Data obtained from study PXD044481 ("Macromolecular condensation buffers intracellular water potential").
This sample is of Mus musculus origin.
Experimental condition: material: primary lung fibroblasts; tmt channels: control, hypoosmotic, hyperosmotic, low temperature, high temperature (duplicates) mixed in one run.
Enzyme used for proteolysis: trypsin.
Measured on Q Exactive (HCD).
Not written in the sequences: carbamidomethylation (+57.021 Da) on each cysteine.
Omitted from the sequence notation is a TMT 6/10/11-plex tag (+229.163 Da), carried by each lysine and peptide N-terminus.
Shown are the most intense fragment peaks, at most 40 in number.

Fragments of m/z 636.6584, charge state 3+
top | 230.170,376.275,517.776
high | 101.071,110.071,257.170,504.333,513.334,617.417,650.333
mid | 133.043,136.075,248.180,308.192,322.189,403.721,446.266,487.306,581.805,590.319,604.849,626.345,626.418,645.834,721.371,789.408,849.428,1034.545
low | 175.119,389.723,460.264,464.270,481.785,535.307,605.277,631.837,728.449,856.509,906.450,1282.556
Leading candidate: SFADAQGCTDLHK
ID confidence: 99%
Lower-ranked matches: none found
Matched intensity: 51%
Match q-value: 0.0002
Protein match: Kelch-like 5 (Klhl5, Q6PFE1)
Species: Mus musculus
Observed mass: 1906.953 Da
Order not fixed by the main ion series: S1-F2, C8-D10
Annotation: {"101.07": "immonium Q", "110.07": "immonium H", "133.04": "immonium C(cam)", "230.17": "tag ion", "257.17": "y2++", "376.28": "y1+", "464.27": "b2+", "513.33": "y2+", "535.31": "b3+", "626.42": "y3+", "650.33": "b4+", "721.37": "b5+", "849.43": "b6+", "906.45": "b7+", "1282.56": "b10+"}